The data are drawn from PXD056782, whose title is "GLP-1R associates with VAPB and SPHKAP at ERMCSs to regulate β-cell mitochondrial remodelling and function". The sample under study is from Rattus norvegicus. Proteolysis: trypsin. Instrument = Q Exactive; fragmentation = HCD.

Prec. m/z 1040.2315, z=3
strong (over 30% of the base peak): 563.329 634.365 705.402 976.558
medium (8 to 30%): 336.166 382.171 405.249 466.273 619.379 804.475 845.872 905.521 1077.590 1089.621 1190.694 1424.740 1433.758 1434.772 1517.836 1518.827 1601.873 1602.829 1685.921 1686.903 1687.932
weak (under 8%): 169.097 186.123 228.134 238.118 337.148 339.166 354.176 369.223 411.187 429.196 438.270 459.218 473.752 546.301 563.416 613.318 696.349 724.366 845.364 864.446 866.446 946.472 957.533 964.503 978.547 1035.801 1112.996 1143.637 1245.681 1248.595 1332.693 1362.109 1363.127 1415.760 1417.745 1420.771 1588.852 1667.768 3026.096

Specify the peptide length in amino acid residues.
It has 32 residues.

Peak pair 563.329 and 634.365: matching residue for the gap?
Observed difference: 71.036. Matching residue: alanine (A). Residue mass: 71.037.

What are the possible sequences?
  GTDGKPPPLTLPASTPAPTETLATVAAPPPPR, 99%

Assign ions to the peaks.
- 369.223: y3
- 466.273: y4
- 563.329: y5
- 634.365: y6
- 705.402: y7
- 804.475: y8
- 905.521: y9
- 976.558: y10
- 1089.621: y11
- 1190.694: y12
- 1420.771: y14
- 1517.836: y15
- 1588.852: y16
- 1685.921: y17
- 459.218: b5
- 964.503: b10
- 1077.590: b11
- 1245.681: b13
- 1332.693: b14
- 1433.758: b15
- 1601.873: b17
- 546.301: y5-NH3
- 473.752: b10-H2O++
- 1415.760: b15-H2O
- 169.097: internal PA
- 186.123: internal GK
- 405.249: internal PPPL
- 429.196: internal PTET
- 613.318: internal PTETLA
- 619.379: internal PPPLTL
- 1434.772: b15 13C
- 1518.827: y15 13C

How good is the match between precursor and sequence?
By calculation the m/z is 1040.2309, which means an error of +0.5 ppm.

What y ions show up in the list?
y3, y4, y5, y6, y7, y8, y9, y10, y11, y12, y14, y15, y16 and y17.

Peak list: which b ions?
b5, b10, b11, b13, b14, b15 and b17.

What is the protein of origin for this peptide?
Protein PRRC2A (Prrc2a, Q6MG48), residues 1270 to 1301; number of other genes with the same peptide: 1.